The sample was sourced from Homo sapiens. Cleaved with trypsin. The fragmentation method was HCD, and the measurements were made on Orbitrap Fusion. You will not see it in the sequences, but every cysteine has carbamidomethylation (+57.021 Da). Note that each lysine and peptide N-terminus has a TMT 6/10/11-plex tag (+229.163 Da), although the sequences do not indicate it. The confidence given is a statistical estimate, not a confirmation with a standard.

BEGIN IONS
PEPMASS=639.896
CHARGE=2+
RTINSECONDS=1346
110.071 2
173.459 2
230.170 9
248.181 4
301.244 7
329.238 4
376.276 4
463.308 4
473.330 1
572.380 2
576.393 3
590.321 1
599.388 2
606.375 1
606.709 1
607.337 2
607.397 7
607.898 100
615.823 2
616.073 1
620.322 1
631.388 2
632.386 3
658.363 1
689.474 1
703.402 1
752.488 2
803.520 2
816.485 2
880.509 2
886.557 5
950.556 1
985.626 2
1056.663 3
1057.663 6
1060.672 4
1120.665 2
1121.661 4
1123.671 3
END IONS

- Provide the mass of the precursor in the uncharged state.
  Neutral mass: 1277.777 Da; formula: (m/z − 1.00728) × 2.

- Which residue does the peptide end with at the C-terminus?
  Lysine [K].

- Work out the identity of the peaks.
  - 607.898: precursor-CH4SO++
- 230.170: cleaved tag
- 301.244: a1
- 886.557: y6-CH4SO
- 329.238: b1
- 463.308: y2
- 376.276: y1
- 576.393: y3
- 803.520: y5
- 752.488: b5-CH4SO
- 816.485: b5
- 631.388: precursor-NH3++
- 950.556: y6
- 689.474: y4
- 703.402: b4
- 590.321: b3

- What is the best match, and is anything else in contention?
    VM[+15.9949]NLISK (0.99)

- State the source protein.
  Putative protein FAM10A5 (ST13P5, Q8NFI4), residues 354 to 360; the same sequence is also encoded elsewhere (other genes: 1).

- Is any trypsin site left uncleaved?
  It has none.